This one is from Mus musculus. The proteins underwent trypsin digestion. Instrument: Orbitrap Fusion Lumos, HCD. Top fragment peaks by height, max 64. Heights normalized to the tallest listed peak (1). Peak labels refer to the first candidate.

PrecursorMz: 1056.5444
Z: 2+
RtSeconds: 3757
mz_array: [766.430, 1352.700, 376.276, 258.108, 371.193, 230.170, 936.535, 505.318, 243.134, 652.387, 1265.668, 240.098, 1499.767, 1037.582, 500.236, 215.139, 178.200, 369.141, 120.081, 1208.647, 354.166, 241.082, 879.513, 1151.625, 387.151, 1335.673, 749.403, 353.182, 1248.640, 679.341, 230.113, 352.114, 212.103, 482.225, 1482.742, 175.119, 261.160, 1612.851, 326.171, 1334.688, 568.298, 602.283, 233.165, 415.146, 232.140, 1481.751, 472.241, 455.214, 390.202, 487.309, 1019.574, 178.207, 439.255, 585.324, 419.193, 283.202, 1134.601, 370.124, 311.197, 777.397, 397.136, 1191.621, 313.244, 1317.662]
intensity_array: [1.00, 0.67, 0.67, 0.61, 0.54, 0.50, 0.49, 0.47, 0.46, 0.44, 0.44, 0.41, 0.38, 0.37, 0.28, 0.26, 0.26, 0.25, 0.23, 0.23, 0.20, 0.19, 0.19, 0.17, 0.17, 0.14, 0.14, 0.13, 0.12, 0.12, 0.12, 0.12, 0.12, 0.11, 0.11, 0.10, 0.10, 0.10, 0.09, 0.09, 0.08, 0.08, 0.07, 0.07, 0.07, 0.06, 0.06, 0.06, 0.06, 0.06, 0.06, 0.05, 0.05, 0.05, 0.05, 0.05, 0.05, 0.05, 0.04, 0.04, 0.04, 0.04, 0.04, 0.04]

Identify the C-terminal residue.
Lysine [K].

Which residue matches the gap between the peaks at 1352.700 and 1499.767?
That is a gap of 147.067, so it matches phenylalanine (F) (residue mass 147.068).

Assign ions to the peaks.
y1+ (376.276), y2+ (505.318), y3+ (652.387), y4+ (766.430), y5+ (879.513), y6+ (936.535), y7+ (1037.582), y8+ (1151.625), y9+ (1208.647), y10+ (1265.668), y11+ (1352.700), y12+ (1499.767), y13+ (1612.851), b2+ (243.134), b3+ (371.193), b4+ (500.236), y2-H2O+ (487.309), y4-NH3+ (749.403), y7-H2O+ (1019.574), y8-NH3+ (1134.601), y9-NH3+ (1191.621), y10-NH3+ (1248.640), y11-H2O+ (1334.688), y11-NH3+ (1335.673), y12-H2O+ (1481.751), y12-NH3+ (1482.742), b3-H2O+ (353.182), b3-NH3+ (354.166), b4-H2O+ (482.225), a2+ (215.139), a4+ (472.241), internal-EQ-CO (230.113), internal-LF-CO (233.165), internal-EQ-H2O (240.098), internal-EQ (258.108), internal-LF (261.160), internal-EQE-H2O (369.141), internal-EQE (387.151), internal-ELF (390.202), immonium F (120.081), intact tag (230.170)

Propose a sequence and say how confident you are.
LEQELFSGGNTGINFEK[+229.1629], probability 0.99

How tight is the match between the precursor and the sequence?
From the calculated m/z, 1056.5442, an error of +0.2 ppm follows.

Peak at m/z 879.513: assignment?
m/z 879.513 is due to y5+, that is, the last 5 residues (INFEK), charge 1+.

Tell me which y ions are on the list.
y1, y2, y3, y4, y5, y6, y7, y8, y9, y10, y11, y12 and y13.